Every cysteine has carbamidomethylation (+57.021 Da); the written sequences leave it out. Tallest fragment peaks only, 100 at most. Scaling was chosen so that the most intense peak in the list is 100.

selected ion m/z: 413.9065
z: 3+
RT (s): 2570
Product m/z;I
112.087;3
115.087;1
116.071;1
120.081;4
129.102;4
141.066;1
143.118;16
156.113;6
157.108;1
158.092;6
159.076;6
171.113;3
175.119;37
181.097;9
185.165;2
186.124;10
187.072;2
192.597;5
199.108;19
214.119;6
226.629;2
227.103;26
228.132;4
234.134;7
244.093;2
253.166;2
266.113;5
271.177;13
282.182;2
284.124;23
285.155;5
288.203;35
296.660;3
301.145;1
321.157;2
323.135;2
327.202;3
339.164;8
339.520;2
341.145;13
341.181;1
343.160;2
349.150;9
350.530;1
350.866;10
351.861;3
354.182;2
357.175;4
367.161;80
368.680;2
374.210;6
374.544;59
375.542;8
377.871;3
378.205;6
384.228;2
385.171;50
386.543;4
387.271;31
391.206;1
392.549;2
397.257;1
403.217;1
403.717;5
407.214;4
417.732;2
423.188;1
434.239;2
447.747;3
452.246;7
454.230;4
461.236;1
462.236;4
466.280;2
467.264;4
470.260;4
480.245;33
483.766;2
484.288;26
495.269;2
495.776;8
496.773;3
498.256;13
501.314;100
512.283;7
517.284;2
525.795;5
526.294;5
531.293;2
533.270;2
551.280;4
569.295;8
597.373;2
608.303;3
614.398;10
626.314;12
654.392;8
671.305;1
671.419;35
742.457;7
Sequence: (+42.01)-DAGVIAGLNVLR, 0.99
Modifications: acetylation on the N-terminus
Elemental formula: C54H94N16O17
Theoretical neutral mass: 1238.6983 Da
Mass error: -0.5 ppm
Backbone bonds with an ion: 8 of 11
Observed mass: 1238.698 Da
Order taken from the database: D1-V4
Peak labels: imm(R-NH3) at 112.087, int(GL-CO) at 143.118, y1-H2O at 157.108, y1-NH3 at 158.092, int(GL) at 171.113, y1 at 175.119, int(NV-CO) at 186.124, int(NV) at 214.119, int(LN) at 228.132, y2-NH3 at 271.177, int(GLN) at 285.155, y2 at 288.203, int(LNV) at 327.202, a4 at 357.175, b4-H2O at 367.161, b4 at 385.171, y3 at 387.271, a5 at 470.260, b5-H2O at 480.245, y4-NH3 at 484.288, b5 at 498.256, y4 at 501.314, b6-H2O at 551.280, b6 at 569.295, y5-NH3 at 597.373, b7-H2O at 608.303, y5 at 614.398, b7 at 626.314, y6-NH3 at 654.392, y6 at 671.419, y7 at 742.457

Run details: In terms of species, the sample is from Homo sapiens. The digestion used trypsin. Acquired with HCD fragmentation.